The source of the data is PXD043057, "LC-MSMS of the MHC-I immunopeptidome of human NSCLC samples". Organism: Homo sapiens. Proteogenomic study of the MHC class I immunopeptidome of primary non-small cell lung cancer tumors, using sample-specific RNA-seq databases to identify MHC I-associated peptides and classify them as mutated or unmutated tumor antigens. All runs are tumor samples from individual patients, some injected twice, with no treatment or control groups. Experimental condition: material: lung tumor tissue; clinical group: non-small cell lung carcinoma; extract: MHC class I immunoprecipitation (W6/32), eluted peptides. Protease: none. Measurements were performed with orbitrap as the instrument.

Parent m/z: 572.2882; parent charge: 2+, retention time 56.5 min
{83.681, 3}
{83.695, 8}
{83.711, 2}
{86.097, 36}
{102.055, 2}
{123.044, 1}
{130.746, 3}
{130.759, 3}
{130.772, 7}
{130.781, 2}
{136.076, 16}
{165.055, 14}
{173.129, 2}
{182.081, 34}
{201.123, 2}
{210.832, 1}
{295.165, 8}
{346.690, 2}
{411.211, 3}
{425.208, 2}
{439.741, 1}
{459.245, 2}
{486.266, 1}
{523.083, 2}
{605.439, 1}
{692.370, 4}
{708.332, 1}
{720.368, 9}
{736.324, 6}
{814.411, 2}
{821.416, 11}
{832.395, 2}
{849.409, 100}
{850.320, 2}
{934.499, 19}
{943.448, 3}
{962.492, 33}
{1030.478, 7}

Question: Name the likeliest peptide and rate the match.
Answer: LSERYAELY [0.99]

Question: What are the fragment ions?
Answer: 86.097 immonium L/I, 102.055 immonium E, 136.076 immonium Y, 173.129 a2+, 182.081 y1+, 201.123 b2+, 295.165 y2+, 425.208 b7++, 486.266 b4+, 692.370 a6+, 720.368 b6+, 814.411 y6+, 821.416 a7+, 849.409 b7+, 934.499 a8+, 943.448 y7+, 962.492 b8+, 1030.478 y8+

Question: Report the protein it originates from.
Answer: Immediate early response gene 5-like protein (IER5L, Q5T953), residues 48 to 56.

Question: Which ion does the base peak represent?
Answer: Assignment for m/z 849.409: b7+, i.e. the first 7 residues (LSERYAE), charge 1+.